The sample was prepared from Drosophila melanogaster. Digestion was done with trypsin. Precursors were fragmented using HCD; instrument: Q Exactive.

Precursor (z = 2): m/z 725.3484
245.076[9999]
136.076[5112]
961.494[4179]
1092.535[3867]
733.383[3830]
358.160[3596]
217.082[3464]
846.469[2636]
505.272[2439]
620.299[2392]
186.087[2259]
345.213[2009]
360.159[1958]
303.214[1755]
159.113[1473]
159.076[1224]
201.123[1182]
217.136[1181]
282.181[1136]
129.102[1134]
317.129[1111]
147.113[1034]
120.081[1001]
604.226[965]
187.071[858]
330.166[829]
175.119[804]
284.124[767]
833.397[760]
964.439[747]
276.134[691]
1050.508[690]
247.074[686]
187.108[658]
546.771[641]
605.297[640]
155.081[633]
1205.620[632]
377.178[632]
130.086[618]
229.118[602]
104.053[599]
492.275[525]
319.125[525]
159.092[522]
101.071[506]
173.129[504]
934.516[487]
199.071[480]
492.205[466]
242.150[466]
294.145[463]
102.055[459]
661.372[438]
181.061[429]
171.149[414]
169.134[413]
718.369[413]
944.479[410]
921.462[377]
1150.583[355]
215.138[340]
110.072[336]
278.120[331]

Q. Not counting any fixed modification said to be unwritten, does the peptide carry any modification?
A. Negative.

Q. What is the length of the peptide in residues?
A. The peptide has 12 residues.

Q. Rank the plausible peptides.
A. {"DEIMDIIDSDRK": "almost certain"}

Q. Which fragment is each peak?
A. y1 at 147.113 | y2 at 303.214 | y4 at 505.272 | y5 at 620.299 | y6 at 733.383 | y7 at 846.469 | y8 at 961.494 | y9 at 1092.535 | y9^2 at 546.771 | y10 at 1205.620 | b2 at 245.076 | b3 at 358.160 | b5 at 604.226 | y1-18 at 129.102 | y1-17 at 130.086 | a2 at 217.082 | a3 at 330.166 | internal DI-28 at 201.123 | internal DI at 229.118 | internal MD at 247.074 | internal IMD at 360.159 | Imm-E at 102.055 | Imm-M at 104.053

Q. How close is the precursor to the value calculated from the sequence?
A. Referenced to the computed m/z of 725.3481, the error is +0.4 ppm.

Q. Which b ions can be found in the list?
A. b2, b3 and b5.